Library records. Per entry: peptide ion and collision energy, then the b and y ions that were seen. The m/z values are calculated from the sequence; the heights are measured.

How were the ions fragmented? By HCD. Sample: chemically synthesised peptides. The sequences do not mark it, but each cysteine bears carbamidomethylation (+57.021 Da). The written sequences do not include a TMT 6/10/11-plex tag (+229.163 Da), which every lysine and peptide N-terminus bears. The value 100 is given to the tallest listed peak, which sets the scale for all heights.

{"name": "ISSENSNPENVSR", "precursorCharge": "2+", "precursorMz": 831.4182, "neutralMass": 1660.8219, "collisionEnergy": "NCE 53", "mz": [175.119, 262.151, 343.254, 361.219, 430.286, 475.262, 517.318, 604.305, 646.361, 701.358, 760.404, 815.401, 847.436, 961.479], "intensity": [100, 28, 81, 12, 47, 24, 30, 2, 36, 10, 28, 1, 9, 8], "annotation": ["y1", "y2", "b1", "y3", "b2", "y4", "b3", "y5", "b4", "y6", "b5", "y7", "b6", "b7"]}

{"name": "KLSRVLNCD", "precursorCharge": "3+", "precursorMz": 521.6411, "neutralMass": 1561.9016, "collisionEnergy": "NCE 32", "mz": [134.045, 294.075, 294.218, 350.760, 394.276, 408.118, 472.326, 578.403, 587.428, 635.424, 715.439, 776.372, 863.404, 976.488], "intensity": [24, 100, 55, 24, 12, 21, 36, 33, 9, 82, 6, 6, 15, 21], "annotation": ["y1", "y2", "b1^2", "b2^2", "b3^2", "y3", "b4^2", "b6^2", "b1", "b7^2", "b8^2", "y6", "y7", "y8"]}

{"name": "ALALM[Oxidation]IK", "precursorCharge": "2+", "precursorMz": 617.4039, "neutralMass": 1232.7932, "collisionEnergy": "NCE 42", "mz": [301.207, 376.276, 414.291, 485.328, 489.360, 598.413, 636.395, 745.448, 749.479, 820.516, 858.532, 933.600], "intensity": [93, 69, 72, 100, 38, 60, 5, 7, 2, 4, 2, 2], "annotation": ["b1", "y1", "b2", "b3", "y2", "b4", "y3", "b5", "y4", "y5", "b6", "y6"]}

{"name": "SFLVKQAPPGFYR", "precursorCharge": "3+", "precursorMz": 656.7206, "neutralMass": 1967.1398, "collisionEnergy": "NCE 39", "mz": [175.119, 317.202, 320.166, 338.182, 368.692, 464.271, 485.251, 517.344, 542.272, 577.355, 581.373, 616.892, 639.325, 646.869, 665.418, 696.404, 736.378, 742.456, 752.945, 807.415, 815.990, 826.480, 897.521, 935.473, 1033.681, 1161.740, 1232.777], "intensity": [70, 32, 3, 8, 5, 35, 3, 48, 5, 47, 94, 100, 23, 18, 8, 12, 82, 18, 11, 24, 6, 8, 11, 15, 2, 3, 3], "annotation": ["y1", "b1", "y5^2", "y2", "y6^2", "b2", "y3", "b5^2", "y4", "b3", "b6^2", "b7^2", "y5", "y9^2", "b8^2", "y10^2", "y6", "b10^2", "y11^2", "y7", "b11^2", "y12^2", "b12^2", "y8", "b5", "b6", "b7"]}

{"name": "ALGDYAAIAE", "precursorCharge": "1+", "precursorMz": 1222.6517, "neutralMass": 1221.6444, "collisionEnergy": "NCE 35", "mz": [219.098, 301.207, 414.291, 471.313, 586.340, 749.403, 820.440, 891.477, 1004.561, 1075.599], "intensity": [2, 37, 19, 10, 100, 38, 60, 49, 8, 2], "annotation": ["y2", "b1", "b2", "b3", "b4", "b5", "b6", "b7", "b8", "b9"]}

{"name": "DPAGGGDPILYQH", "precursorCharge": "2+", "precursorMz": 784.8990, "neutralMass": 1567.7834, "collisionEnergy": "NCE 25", "mz": [156.077, 284.135, 345.197, 447.199, 513.287, 560.283, 770.420, 799.378, 1009.515, 1122.599, 1224.601, 1285.663, 1413.721], "intensity": [100, 26, 39, 37, 5, 18, 37, 82, 24, 24, 8, 16, 16], "annotation": ["y1", "y2", "b1", "y3", "b3", "y4", "y6", "b7", "b9", "b10", "y12", "b11", "b12"]}